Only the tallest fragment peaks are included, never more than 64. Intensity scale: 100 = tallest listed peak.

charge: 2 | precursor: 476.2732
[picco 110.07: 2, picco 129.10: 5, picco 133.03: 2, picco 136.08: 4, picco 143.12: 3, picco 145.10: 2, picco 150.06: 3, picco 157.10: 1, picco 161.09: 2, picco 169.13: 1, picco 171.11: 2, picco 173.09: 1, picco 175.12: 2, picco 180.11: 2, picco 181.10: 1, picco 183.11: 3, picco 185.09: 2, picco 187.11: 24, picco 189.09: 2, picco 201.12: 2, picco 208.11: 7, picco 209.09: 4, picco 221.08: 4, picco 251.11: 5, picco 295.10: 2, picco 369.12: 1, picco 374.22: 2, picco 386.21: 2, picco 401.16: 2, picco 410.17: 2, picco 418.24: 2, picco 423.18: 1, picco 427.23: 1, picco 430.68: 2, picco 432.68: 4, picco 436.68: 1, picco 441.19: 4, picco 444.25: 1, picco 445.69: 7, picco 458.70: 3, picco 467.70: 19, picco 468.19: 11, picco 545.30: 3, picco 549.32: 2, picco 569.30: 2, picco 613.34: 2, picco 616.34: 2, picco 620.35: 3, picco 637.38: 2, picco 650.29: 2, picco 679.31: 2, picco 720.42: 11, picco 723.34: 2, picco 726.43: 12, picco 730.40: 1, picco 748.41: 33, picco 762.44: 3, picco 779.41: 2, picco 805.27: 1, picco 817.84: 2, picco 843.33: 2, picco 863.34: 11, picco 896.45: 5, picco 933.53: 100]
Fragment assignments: 748.41 = b(7)-NH3 | 187.11 = y(2) | 726.43 = y(7) | 208.11 = b(2)-H2O | 209.09 = b(2)-NH3 | 620.35 = b(6)-NH3 | 637.38 = b(6) | 549.32 = b(5)-NH3 | 374.22 = b(7)-H2O++ | 613.34 = y(6) | 386.21 = y(4)
Putative IDs: {"QPLARAQPA": "confident, 99%"}
Mods: none; Precursor mass error: +2.2 ppm; Matched intensity: 26%; Bonds covered: 5 of 8; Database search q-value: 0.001; Species: Homo sapiens; Stretches of unproven order: Q1-P2, A4-R5, P8-A9

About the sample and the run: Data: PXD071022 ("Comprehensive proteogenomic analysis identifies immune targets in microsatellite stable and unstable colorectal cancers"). Taxonomy: Homo sapiens. The sample: material: primary tumor tissue (colon); clinical group: colorectal adenocarcinoma; extract: HLA class I peptides (W6/32 immunoprecipitation). Sample preparation did not include digestion with a protease. Run on Orbitrap Ascend.